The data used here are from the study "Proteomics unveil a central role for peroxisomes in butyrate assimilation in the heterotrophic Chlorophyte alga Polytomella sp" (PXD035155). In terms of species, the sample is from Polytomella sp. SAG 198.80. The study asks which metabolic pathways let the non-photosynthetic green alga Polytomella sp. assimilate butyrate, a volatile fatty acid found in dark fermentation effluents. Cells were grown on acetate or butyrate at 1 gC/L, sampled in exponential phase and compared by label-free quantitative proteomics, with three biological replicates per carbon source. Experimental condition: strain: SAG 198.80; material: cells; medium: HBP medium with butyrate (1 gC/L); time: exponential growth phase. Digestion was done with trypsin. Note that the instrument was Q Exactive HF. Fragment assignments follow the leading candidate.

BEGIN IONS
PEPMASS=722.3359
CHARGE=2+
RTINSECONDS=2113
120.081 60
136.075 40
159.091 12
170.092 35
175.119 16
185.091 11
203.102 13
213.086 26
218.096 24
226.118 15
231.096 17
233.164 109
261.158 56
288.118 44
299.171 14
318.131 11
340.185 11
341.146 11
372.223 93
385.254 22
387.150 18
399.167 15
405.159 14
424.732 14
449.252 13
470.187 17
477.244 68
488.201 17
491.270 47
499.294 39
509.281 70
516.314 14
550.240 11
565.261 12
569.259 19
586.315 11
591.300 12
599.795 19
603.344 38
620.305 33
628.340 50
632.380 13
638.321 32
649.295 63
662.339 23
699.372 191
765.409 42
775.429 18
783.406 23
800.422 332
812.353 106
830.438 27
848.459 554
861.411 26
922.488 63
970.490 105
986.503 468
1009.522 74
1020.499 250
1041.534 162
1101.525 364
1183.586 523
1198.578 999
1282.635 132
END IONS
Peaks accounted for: y10 at 1198.58, y8 at 986.50, y9 at 1101.53, y7 at 800.42, y6 at 699.37, y5 at 628.34, y4 at 499.29, internal PD at 213.09, a2 at 218.10, y7-NH3 at 783.41, y3 at 385.25, y10^2 at 599.80, y1 at 175.12, internal PDW at 399.17, W immonium at 159.09, internal PD-CO at 185.09, internal ENP at 341.15
Top hit: NMPDWTAENPLR
Certainty: very high
Molecular formula: C62H94N18O20S | Mass error: -2.8 ppm | Intensity explained: 45% | Bonds covered: 9 of 11